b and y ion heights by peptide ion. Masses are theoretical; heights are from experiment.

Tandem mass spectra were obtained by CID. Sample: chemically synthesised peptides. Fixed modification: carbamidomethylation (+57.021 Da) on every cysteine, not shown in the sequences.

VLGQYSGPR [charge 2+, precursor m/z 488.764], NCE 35
213.16   24 (b2)
270.18   2 (b3)
272.17   2 (y2)
329.19   10 (y3)
382.69   3 (y7^2)
398.24   7 (b4)
416.23   13 (y4)
439.23   15 (y8^2)
561.30   6 (b5)
579.29   22 (y5)
648.34   3 (b6)
707.35   5 (y6)
764.37   100 (y7)
877.45   5 (y8)

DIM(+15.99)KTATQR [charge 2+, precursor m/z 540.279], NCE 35
175.12   3 (y1)
229.12   7 (b2)
303.18   6 (y2)
352.71   5 (y6^2)
376.15   23 (b3)
404.23   17 (y3)
426.22   90 (y7^2)
475.26   42 (y4)
482.77   74 (y8^2)
504.25   9 (b4)
576.31   100 (y5)
605.30   8 (b5)
676.33   3 (b6)
704.40   49 (y6)
777.38   1 (b7)
851.44   11 (y7)
905.44   2 (b8)

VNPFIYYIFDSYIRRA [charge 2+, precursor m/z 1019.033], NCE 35
458.24   3 (b4)
571.32   5 (b5)
652.34   2 (y10^2)
678.40   2 (y5)
733.88   1 (y11^2)
734.39   6 (b6)
765.44   100 (y6)
790.42   3 (y12^2)
863.95   6 (y13^2)
880.46   10 (y7)
896.46   5 (b14^2)
897.45   10 (b7)
912.48   29 (y14^2)
969.50   5 (y15^2)
974.51   12 (b15^2)
1010.53   5 (b8)
1140.62   3 (y9)
1157.60   4 (b9)
1272.63   8 (b10)
1303.68   2 (y10)
1466.74   3 (y11)
1579.83   1 (y12)
1791.91   2 (b14)